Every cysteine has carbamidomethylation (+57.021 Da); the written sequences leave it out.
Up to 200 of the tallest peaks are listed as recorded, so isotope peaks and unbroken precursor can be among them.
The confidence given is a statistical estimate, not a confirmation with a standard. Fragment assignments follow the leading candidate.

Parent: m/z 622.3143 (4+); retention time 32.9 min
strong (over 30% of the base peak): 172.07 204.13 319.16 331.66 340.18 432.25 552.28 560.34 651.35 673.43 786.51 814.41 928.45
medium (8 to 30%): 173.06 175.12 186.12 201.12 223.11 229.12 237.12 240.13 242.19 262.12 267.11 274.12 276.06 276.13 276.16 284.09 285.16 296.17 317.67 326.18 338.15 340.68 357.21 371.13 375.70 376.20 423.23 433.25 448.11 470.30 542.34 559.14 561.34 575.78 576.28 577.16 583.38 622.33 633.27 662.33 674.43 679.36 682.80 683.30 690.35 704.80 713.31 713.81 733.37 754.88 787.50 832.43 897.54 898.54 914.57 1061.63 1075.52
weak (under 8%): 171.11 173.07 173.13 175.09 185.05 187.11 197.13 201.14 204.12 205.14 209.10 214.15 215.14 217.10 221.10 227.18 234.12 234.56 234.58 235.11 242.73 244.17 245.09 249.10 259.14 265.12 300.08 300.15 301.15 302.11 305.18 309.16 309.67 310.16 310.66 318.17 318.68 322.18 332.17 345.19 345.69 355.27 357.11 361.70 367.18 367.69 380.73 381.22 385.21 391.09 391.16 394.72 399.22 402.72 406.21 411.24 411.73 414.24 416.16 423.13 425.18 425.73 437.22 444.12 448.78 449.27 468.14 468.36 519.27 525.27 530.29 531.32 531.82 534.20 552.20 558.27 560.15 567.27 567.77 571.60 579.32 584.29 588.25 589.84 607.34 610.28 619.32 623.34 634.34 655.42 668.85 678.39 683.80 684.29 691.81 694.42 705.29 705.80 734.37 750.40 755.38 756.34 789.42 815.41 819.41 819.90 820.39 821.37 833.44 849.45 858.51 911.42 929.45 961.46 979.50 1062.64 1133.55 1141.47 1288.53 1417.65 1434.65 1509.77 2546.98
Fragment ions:
y2	204.13
y3	319.16
y4	432.25
y5	560.34
y6	673.43
y7	786.51
y8	914.57
y9	1061.63
y9++	531.32
y11++	668.85
y13++	754.88
y14++	819.41
b1	172.07
b2	285.16
b5	679.36
b5++	340.18
b6	750.40
b6++	375.70
b7	849.45
b10++	575.78
b12++	713.31
y2-H2O	186.12
y2-NH3	187.11
y3-H2O	301.15
y4-H2O	414.24
y6-H2O	655.42
y8-NH3	897.54
y8-H2O++	448.78
y8-NH3++	449.27
b4-NH3	525.27
b5-NH3	662.33
b5-NH3++	331.66
b6-NH3	733.37
b6-NH3++	367.18
b7-NH3	832.43
b8-NH3	961.46
b10-NH3++	567.27
b12-NH3++	704.80
b19-NH3++	1133.55
int(AV)	171.11
int(GD)	173.06
int(VE-CO)	201.12
int(HA)	209.10
int(LL)	227.18
int(VE)	229.12
int(LK)	242.19
int(EH-H2O)	249.10
int(EH)	267.11
int(DC)	276.06
int(FQ)	276.13
int(EHA)	338.15
int(LLK)	355.27
int(KLD)	357.21
int(DCD)	391.09
int(DFQ)	391.16
int(CDF)	423.13
int(EHAV)	437.22
int(GDCD)	448.11
int(LLKL)	468.36
int(LKLD)	470.30
y2 M+1	205.14
b5-NH3++ M+1	332.17
b5++ M+1	340.68
b6++ M+1	376.20
y4 M+1	433.25
y9++ M+1	531.82
y5 M+1	561.34
b10-NH3++ M+1	567.77
b10++ M+1	576.28
y6 M+1	674.43
b12++ M+1	713.81
b6-NH3 M+1	734.37
y13++ M+1	755.38
y7 M+1	787.50
b7-NH3 M+1	833.44
y8-NH3 M+1	898.54
y9 M+1	1062.64
ID: [Carbamyl]-QLKEHAVEGDCDFQLLKLDGK
Match probability: 0.99
Modified residues: carbamylation on the N-terminus | Chemical formula: C107H172N30O36S | Intensity explained: 55% | Source protein: Alpha-2-HS-glycoprotein (AHSG, P02765) | Order taken from the database: K3-H5, G9-D10, C11-D12, G20-K21

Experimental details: The sample is from Homo sapiens. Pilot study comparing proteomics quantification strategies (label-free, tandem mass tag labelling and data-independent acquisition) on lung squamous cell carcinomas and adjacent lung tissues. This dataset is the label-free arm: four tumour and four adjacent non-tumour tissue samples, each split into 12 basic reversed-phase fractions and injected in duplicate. Sample conditions: material: lung tissue; clinical group: adjacent non-tumor lung; method: label-free LC-MS/MS, Q Exactive, basic reversed-phase fractionation; fraction: bRPLC fraction 05. Digested with trypsin. Fragmentation technique: HCD.